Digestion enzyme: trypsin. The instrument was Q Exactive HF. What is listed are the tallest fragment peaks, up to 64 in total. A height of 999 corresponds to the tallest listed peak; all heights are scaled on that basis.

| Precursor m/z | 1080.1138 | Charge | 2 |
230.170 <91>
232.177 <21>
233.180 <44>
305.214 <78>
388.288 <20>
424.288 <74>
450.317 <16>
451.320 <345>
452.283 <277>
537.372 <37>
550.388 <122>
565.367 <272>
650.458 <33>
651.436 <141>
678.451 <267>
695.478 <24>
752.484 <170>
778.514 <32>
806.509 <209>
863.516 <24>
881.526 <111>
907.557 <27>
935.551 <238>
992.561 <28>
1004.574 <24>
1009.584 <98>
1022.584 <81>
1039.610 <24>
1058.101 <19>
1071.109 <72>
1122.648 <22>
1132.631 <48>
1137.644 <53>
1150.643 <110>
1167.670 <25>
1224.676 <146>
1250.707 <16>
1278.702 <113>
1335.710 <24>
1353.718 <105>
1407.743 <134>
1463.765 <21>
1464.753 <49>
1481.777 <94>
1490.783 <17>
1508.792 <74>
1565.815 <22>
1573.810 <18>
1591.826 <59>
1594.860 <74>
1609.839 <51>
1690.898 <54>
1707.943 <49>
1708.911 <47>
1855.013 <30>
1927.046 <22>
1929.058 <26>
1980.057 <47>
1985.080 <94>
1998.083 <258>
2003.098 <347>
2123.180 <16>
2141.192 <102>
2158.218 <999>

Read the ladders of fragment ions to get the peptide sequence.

The precursor m/z of 1080.1138 at charge 2+ translates to a neutral mass of 2158.213 Da.

y series | from C-terminus | start H2O + H+ (19.018):
y1 451.320: +432.302 = K(+304.21)
y2 550.388: +99.068 = V
y3 651.436: +101.048 = T
y4 752.484: +101.048 = T
y5 881.526: +129.042 = E
y6 1009.584: +128.058 = Q
y7 1137.644: +128.060 = Q
y8 1224.676: +87.032 = S
y9 1353.718: +129.042 = E
y10 1481.777: +128.059 = Q
y11 1594.860: +113.083 = L/I
y12 1707.943: +113.083 = L/I
Remainder from the last y ion to MH+: 451.28 = F with the terminal +304.21

Here is the b series, read from the N-terminus and starting from a proton (1.007):
b1 452.283: +451.276 = F with the terminal +304.21
b2 565.367: +113.084 = L/I
b3 678.451: +113.084 = L/I
b4 806.509: +128.058 = Q
b5 935.551: +129.042 = E
b6 1022.584: +87.033 = S
b7 1150.643: +128.059 = Q
b8 1278.702: +128.059 = Q
b9 1407.743: +129.041 = E
b10 1508.792: +101.049 = T
b11 1609.839: +101.047 = T
b12 1708.911: +99.072 = V
Whole peptide (MH+, less water) minus the last b ion: 432.30 = K(+304.21)

Record: peptide (tmtpro)-FLLQESQQETTVK(tmtpro), matched; mass 2158.213 Da, calculated. The ladders do not distinguish L from I.

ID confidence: 99%
Ion assignments:
- 451.32: y1
- 550.39: y2
- 651.44: y3
- 752.48: y4
- 881.53: y5
- 1009.58: y6
- 1137.64: y7
- 1224.68: y8
- 1353.72: y9
- 1481.78: y10
- 1594.86: y11
- 1707.94: y12
- 452.28: b1
- 565.37: b2
- 678.45: b3
- 806.51: b4
- 935.55: b5
- 1022.58: b6
- 1150.64: b7
- 1278.70: b8
- 1407.74: b9
- 1508.79: b10
- 1609.84: b11
- 1708.91: b12
- 863.52: y5-H2O
- 992.56: y6-NH3
- 1335.71: y9-H2O
- 1463.77: y10-H2O
- 1464.75: y10-NH3
- 1004.57: b6-H2O
- 1132.63: b7-H2O
- 1490.78: b10-H2O
- 1591.83: b11-H2O
- 1690.90: b12-H2O
- 424.29: a1
- 537.37: a2
- 650.46: a3
- 778.51: a4
- 907.56: a5
- 1122.65: a7
- 1250.71: a8
- 1071.11: p-H2O^2+
- 305.21: intact tag